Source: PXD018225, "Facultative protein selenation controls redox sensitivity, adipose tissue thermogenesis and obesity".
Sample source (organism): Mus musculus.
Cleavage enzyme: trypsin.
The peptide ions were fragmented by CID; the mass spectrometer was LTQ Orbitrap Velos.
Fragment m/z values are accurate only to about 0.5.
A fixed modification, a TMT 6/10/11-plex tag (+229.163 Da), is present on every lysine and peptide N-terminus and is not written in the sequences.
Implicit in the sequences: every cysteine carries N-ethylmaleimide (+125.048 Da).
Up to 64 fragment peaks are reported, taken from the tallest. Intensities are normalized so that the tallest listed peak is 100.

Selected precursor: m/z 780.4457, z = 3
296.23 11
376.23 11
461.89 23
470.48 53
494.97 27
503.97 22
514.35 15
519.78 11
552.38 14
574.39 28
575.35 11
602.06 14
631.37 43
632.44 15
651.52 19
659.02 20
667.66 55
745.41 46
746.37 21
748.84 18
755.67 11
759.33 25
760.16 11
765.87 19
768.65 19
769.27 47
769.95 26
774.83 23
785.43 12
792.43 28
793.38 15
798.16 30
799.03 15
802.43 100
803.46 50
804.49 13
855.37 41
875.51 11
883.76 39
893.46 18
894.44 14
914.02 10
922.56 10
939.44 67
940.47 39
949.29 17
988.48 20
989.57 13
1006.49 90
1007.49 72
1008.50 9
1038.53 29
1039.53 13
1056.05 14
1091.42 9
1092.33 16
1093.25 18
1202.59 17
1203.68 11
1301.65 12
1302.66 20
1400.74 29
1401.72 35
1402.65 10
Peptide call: NVAYDTLPVVVHGNGPTK
Estimated probability: 0.99
Molecular formula: C100[13C]8H173N25[15N]2O30; Error: +4.4 ppm; Bond coverage: 13 of 17; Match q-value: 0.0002; From protein: Multifunctional procollagen lysine hydroxylase and glycosyltransferase LH3 (Plod3, Q9R0E1); Order taken from the database: N1-V2, Y4-D5, P8-V9, P16-T17
Assignments: 376.23 -> y1+; 470.48 -> y7++; 514.35 -> b3+; 519.78 -> y8++; 574.39 -> y3+; 575.35 -> y3+ isotope; 602.06 -> b9++; 631.37 -> y4+; 632.44 -> y4+ isotope; 651.52 -> b10++; 667.66 -> y11++; 745.41 -> y5+; 746.37 -> y5+ isotope; 769.27 -> b12++; 785.43 -> y6-NH3+; 792.43 -> b5+; 793.38 -> b5+ isotope; 798.16 -> b13++; 802.43 -> y6+; 803.46 -> y6+ isotope; 855.37 -> b14++; 883.76 -> b15++; 893.46 -> b6+; 939.44 -> y7+; 940.47 -> y7+ isotope; 949.29 -> y16++; 988.48 -> b7-H2O+; 989.57 -> b7-H2O+ isotope; 1006.49 -> b7+; 1007.49 -> b7+ isotope; 1038.53 -> y8+; 1039.53 -> y8+ isotope; 1202.59 -> b9+; 1203.68 -> b9+ isotope; 1301.65 -> b10+; 1400.74 -> b11+